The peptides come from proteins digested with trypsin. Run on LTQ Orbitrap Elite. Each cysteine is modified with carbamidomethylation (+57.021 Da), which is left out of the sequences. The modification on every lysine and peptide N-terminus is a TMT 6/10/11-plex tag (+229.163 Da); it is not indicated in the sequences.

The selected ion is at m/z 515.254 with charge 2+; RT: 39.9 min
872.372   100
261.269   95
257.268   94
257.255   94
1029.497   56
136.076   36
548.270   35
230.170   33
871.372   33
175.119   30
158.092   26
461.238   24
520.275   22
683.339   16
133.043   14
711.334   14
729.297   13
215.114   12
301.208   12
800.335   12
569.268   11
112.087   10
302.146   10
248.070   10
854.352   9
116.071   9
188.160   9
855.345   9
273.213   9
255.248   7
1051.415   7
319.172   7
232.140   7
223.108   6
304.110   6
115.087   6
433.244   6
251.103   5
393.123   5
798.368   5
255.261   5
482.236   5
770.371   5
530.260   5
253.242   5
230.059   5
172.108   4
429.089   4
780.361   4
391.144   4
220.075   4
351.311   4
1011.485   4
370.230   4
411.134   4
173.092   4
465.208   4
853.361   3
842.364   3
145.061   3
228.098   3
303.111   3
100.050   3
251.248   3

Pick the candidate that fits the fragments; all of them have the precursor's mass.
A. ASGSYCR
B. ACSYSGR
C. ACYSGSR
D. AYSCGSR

B = ACSYSGR. Matched b and y ions stand at 3 for A, 11 for B, 7 for C and 5 for D.

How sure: high
Explained peaks:
112.09 → R-NH3 immonium
133.04 → C(cam) immonium
136.08 → Y immonium
158.09 → y1-NH3
175.12 → y1
215.11 → y2-NH3
230.17 → tag ion
232.14 → y2
273.21 → a1
301.21 → b1
302.15 → y3-NH3
319.17 → y3
393.12 → internal CSY-H2O
411.13 → internal CSY
433.24 → a2
461.24 → b2
465.21 → y4-NH3
482.24 → y4
520.28 → a3
530.26 → b3-H2O
548.27 → b3
569.27 → y5
683.34 → a4
711.33 → b4
729.30 → y6
770.37 → a5
780.36 → b5-H2O
798.37 → b5
1029.50 → p